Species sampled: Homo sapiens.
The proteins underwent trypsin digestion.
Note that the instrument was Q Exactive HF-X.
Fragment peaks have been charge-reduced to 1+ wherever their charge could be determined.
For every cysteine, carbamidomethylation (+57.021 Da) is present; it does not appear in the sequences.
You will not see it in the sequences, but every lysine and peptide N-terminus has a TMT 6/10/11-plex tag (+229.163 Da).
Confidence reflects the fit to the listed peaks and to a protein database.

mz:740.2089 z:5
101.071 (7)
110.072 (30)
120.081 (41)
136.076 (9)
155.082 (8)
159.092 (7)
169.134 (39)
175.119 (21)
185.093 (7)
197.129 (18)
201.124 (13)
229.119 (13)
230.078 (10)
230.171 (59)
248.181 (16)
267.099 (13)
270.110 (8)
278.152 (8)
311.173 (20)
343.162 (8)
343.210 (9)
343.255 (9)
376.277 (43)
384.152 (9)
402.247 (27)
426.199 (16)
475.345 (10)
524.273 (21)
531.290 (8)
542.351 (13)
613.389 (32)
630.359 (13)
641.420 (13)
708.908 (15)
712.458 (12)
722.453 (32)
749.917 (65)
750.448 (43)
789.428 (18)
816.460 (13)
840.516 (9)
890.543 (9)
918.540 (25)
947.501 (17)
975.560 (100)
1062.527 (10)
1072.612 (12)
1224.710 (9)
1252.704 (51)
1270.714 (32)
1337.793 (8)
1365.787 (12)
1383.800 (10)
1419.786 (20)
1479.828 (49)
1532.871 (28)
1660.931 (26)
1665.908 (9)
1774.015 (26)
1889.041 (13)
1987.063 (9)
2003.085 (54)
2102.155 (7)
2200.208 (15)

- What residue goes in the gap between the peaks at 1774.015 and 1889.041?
  Delta = 115.026; match: aspartate (D) (residue mass 115.027).

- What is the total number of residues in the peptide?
  31 residues.

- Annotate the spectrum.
  101.07 Q immonium, 110.07 H immonium, 155.08 internal-GP, 169.13 internal-PV-CO, 175.12 y1+, 197.13 internal-PV, 201.12 internal-LD-CO, 229.12 internal-LD, 230.08 internal-ND, 230.17 cleaved tag, 311.17 internal-PVN, 343.16 internal-NDL, 343.26 b1+, 402.25 y4+, 426.20 internal-DPVN, 524.27 internal-PPTLD, 531.29 y5+, 542.35 b3+, 613.39 b4+, 630.36 y6+, 722.45 a5+, 749.92 b13++, 750.45 b5+, 816.46 y8+, 890.54 a7+, 918.54 b7+, 947.50 y9+, 975.56 b8+, 1062.53 y10+, 1072.61 b9+, 1252.70 b11-H2O+, 1270.71 b11+, 1365.79 b12-H2O+, 1383.80 b12+, 1419.79 y11+, 1532.87 y12+, 1660.93 y13+, 1774.02 y14+, 1889.04 y15+, 2003.09 y16+, 2102.16 y17+

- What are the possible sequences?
  LAQAHPAGPPTLDPVNDLQLKDMSVVEGGLR
Posterior probability: 0.99
Alternatives: nothing close

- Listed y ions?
  y1, y4, y5, y6, y8, y9, y10, y11, y12, y13, y14, y15, y16 and y17.

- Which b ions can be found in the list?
  b1, b3, b4, b5, b7, b8, b9, b11, b12 and b13.